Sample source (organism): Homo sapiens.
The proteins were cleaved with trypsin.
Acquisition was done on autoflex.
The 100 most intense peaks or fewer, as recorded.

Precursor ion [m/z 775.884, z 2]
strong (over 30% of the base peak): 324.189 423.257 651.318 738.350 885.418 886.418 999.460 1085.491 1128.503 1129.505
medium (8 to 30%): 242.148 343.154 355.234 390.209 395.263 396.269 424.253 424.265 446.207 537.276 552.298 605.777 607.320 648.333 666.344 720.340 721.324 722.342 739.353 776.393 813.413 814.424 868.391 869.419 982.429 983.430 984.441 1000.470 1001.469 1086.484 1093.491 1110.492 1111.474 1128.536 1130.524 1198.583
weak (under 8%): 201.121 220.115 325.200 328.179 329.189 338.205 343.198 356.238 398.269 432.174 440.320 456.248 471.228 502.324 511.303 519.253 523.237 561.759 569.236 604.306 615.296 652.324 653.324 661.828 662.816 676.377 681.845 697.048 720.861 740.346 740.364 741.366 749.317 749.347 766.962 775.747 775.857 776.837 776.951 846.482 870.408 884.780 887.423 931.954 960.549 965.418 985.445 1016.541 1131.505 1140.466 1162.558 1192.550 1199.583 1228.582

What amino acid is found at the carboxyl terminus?
Arginine, i.e. R.

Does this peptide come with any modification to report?
Yes (cyclisation to pyroglutamate on the N-terminus).

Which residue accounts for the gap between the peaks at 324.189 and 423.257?
The gap amounts to 99.068; the matching residue is valine (V) at residue mass 99.068.

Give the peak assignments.
390.209 is y(3); 537.276 is y(4); 651.318 is y(5); 738.350 is y(6); 885.418 is y(7); 999.460 is y(8); 1128.503 is y(9); 324.189 is b(3); 423.257 is b(4); 552.298 is b(5); 666.344 is b(6); 813.413 is b(7); 720.340 is y(6)-18; 721.324 is y(6)-17; 868.391 is y(7)-17; 982.429 is y(8)-17; 1110.492 is y(9)-18; 1111.474 is y(9)-17; 605.777 is y(10)-17^2+; 661.828 is y(11)-18^2+; 648.333 is b(6)-18; 395.263 is a(4); 652.324 is y(5) iso1; 739.353 is y(6) iso1; 814.424 is b(7) iso1; 886.418 is y(7) iso1; 887.423 is y(7) iso2; 983.430 is y(8)-17 iso1; 1000.470 is y(8) iso1; 1001.469 is y(8) iso2; 1129.505 is y(9) iso1

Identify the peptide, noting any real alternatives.
[-17.0265]-QVLVENFSNFTNR
P(correct): 0.99

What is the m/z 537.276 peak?
The ion y(4) accounts for m/z 537.276: the last 4 residues (FTNR), charge 1+.